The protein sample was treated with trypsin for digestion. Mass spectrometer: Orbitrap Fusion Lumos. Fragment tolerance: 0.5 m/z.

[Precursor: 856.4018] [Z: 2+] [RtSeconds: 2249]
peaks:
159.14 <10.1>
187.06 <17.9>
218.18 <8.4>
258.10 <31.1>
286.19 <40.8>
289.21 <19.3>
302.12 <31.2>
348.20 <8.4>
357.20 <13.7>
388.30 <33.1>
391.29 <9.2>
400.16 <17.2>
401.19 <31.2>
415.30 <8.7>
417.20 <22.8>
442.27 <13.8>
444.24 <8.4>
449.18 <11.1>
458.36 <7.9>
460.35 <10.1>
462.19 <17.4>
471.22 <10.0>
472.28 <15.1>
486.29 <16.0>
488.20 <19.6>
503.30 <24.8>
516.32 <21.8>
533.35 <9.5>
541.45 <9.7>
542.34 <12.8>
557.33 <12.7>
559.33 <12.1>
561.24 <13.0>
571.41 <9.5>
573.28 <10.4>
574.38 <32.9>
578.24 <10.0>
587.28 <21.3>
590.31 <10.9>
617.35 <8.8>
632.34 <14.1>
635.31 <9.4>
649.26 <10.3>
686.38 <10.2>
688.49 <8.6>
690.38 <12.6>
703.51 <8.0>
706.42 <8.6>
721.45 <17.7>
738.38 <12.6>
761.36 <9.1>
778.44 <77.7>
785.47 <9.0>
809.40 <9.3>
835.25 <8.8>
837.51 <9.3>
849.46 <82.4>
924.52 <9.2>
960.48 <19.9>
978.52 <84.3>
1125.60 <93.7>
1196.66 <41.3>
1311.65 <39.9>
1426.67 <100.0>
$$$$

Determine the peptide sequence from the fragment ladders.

For the precursor at m/z 856.4018 in charge state 2+, the neutral mass is 1710.789 Da.

In the y series, reading runs from the C-terminus and begins at water plus a proton (19.018):
y2 218.18: +199.16 = perhaps A + K/Q (order unknown)
y3 289.21: +71.03 = A
y4 388.30: +99.09 = V
y5 503.30: +115.00 = D
y6 574.38: +71.08 = A
y7 721.45: +147.07 = F
y8 778.44: +56.99 = G
y9 849.46: +71.02 = A
y10 978.52: +129.06 = E
y11 1125.60: +147.08 = F
y12 1196.66: +71.06 = A
y13 1311.65: +114.99 = D
y14 1426.67: +115.02 = D
Beyond the last y ion, up to the whole peptide (MH+): 285.13 = perhaps E + R, or V + W (order unknown)

For the b series, read from the N-terminus and start from a proton (1.007):
b2 286.19: +285.18 = perhaps E + R, or V + W (order unknown)
b3 401.19: +115.00 = D
b4 516.32: +115.13 = D
b5 587.28: +70.96 = A

Partial sequence: [gap 285.18]DDAFEAGFADVA[gap 199.16].

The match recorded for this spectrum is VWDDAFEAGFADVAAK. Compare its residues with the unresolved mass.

VW accounts for the 285.18 gap (calc. 285.148).
AK accounts for the 199.16 gap (calc. 199.132).
Peptide mass: 1710.789 Da (calculated).

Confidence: 99%
Fragment annotation:
218.18: y2
289.21: y3
388.30: y4
503.30: y5
574.38: y6
721.45: y7
778.44: y8
849.46: y9
978.52: y10
1125.60: y11
1196.66: y12
1311.65: y13
1426.67: y14
286.19: b2
401.19: b3
516.32: b4
587.28: b5
486.29: y5-NH3
557.33: y6-NH3
960.48: y10-H2O
258.10: a2
488.20: a4
559.33: a5
706.42: a6
159.14: immonium W